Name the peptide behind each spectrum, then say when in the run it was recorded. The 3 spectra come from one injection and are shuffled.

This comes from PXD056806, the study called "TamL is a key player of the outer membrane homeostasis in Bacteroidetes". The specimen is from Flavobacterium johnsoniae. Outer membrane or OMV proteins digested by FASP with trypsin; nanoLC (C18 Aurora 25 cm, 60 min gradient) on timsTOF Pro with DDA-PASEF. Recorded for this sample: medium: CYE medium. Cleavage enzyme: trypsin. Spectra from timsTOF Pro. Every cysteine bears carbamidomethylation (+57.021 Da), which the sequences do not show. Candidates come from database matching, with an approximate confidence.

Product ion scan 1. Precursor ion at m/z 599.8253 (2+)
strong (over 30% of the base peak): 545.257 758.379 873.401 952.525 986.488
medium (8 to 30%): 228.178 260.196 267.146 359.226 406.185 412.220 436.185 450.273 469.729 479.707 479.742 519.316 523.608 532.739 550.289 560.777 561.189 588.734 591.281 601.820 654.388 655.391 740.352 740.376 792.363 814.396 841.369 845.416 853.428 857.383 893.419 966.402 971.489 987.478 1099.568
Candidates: {"VLIDGRPSNID": 0.99}
Ions assigned: y5 at 545.257, y7 at 758.379, y8 at 873.401, y9 at 986.488, y10 at 1099.568, y10^2 at 550.289, b6 at 654.388, b9 at 952.525, y7-18 at 740.376, int. PSNI at 412.220
Eluted at 39.4 min

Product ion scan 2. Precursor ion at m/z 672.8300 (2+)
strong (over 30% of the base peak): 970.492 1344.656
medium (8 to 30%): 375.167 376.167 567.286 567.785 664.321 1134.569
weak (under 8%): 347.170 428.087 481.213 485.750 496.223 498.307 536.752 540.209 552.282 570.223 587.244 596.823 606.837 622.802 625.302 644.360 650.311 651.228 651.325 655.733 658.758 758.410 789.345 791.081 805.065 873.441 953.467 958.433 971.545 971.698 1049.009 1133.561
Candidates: {"PNYPDNENILR": 0.99}
Ions assigned: y5 at 644.360, y6 at 758.410, y7 at 873.441, y8 at 970.492, y8^2 at 485.750, y9 at 1133.561, y9^2 at 567.286, b3 at 375.167, b5 at 587.244, y4-17 at 498.307, y8-17 at 953.467, b5-17 at 570.223, a3 at 347.170, prec-17^2 at 664.321, prec at 1344.656, y9^2 M+1 at 567.785, y9 M+1 at 1134.569
Eluted at 72.4 min

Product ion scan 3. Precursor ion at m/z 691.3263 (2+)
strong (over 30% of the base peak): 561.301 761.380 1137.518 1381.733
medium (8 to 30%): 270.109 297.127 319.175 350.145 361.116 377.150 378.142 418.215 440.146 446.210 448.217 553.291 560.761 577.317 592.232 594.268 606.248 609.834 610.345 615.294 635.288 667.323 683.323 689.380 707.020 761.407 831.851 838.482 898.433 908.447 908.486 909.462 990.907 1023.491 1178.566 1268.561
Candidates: {"LMDNFAQ[+0.9840]LWDK": 0.98}
Ions assigned: y3 at 448.217, y4 at 561.301, y6 at 761.380, y7 at 908.447, y9 at 1137.518, y10 at 1268.561, y7-17^2 at 446.210, int. MDN at 361.116
Eluted at 75.7 min